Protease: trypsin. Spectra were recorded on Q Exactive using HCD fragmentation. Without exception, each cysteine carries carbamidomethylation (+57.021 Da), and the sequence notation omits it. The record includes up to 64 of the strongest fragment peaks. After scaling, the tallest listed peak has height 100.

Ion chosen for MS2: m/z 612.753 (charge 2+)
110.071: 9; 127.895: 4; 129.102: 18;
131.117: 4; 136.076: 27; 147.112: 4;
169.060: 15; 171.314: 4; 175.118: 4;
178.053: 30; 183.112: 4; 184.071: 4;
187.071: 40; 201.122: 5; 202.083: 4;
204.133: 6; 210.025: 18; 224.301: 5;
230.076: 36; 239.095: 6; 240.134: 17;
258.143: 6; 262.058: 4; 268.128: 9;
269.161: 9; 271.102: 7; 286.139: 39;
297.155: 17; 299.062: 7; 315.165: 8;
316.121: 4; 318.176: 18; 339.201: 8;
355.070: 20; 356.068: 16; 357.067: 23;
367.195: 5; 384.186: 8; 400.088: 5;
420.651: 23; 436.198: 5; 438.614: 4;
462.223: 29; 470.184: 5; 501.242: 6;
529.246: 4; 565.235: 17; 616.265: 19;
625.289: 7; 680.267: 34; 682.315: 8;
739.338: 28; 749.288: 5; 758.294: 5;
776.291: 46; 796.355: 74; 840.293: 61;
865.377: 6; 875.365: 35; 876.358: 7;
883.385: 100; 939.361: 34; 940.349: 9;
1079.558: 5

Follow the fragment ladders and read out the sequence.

Charge 2+ and m/z 612.753 put the neutral mass of the precursor at 1223.491 Da.

Reading from the C-terminal end, the y series starts at water plus a proton (19.018):
y1 175.118: +156.100 = R
y3 436.198: +261.080 = a gap that could be C(+57.02) + T, or M(+15.99) + N
y4 565.235: +129.037 = E
y5 680.267: +115.032 = D
y6 840.293: +160.026 = C(+57.02)
y7 939.361: +99.068 = V
The last y ion falls 285.14 short of MH+, which corresponds to a gap that could be E + R, or V + W

b-ion ladder, read starting at the N-terminus, from a single proton (1.007):
b 187.071: +186.064 = a gap that could be W, or A + D, or E + G
b 286.139: +99.068 = V

The steps fix <186.064>VVCDE<261.080>R, where a mass stands for residues that they leave open.

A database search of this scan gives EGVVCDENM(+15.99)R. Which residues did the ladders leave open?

186.064 Da is EG, whose residues add up to 186.064.
261.080 Da is NM(+15.99), whose residues add up to 261.078.
Its calculated mass is 1223.491 Da, and the precursor gives 1223.491.

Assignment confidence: confident, 99%
Marked peaks:
* 169.060 = b2-H2O
* 175.118 = y1
* 187.071 = b2
* 258.143 = a3
* 268.128 = b3-H2O
* 286.139 = b3
* 367.195 = b4-H2O
* 420.651 = y6++
* 436.198 = y3
* 470.184 = y7++
* 501.242 = y4-CH4SO
* 565.235 = y4
* 616.265 = y5-CH4SO
* 680.267 = y5
* 776.291 = y6-CH4SO
* 840.293 = y6
* 875.365 = y7-CH4SO
* 939.361 = y7